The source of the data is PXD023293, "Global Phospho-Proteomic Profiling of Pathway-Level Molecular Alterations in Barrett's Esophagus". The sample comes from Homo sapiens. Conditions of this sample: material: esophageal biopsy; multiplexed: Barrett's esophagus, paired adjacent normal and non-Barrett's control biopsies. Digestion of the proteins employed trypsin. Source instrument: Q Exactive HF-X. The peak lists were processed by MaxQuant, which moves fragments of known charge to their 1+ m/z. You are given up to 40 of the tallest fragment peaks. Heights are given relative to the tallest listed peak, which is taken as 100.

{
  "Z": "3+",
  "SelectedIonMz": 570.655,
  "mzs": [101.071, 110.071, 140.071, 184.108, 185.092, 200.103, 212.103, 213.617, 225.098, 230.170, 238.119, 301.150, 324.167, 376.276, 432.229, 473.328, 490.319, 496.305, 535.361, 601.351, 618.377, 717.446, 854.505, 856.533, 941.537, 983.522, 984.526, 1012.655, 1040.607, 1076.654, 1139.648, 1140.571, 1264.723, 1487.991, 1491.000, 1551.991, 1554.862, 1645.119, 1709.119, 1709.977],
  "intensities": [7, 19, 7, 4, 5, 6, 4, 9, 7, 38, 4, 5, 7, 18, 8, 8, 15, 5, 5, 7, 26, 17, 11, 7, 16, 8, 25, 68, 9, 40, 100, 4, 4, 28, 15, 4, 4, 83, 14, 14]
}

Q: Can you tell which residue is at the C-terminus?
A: K, lysine.

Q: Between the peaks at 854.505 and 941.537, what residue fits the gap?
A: The match is serine (S): gap 87.032, residue mass 87.032.

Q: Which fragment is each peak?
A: a1 (101.071), imm(H) (110.071), b2-18 (212.103), cleaved tag (230.170), b3 (301.150), int. VSH (324.167), y1 (376.276), y2 (490.319), y3-17 (601.351), y3 (618.377), y4 (717.446), y5 (854.505), y6 (941.537), y7 (1040.607), y9-17 (1264.723)

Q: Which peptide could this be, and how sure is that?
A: QTAQQIVSHVQNK(tmt)
Estimated probability: 99%

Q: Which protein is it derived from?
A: Constitutive coactivator of PPAR-gamma-like protein 1 (FAM120A, Q9NZB2), residues 117 to 129.

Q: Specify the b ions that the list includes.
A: b3.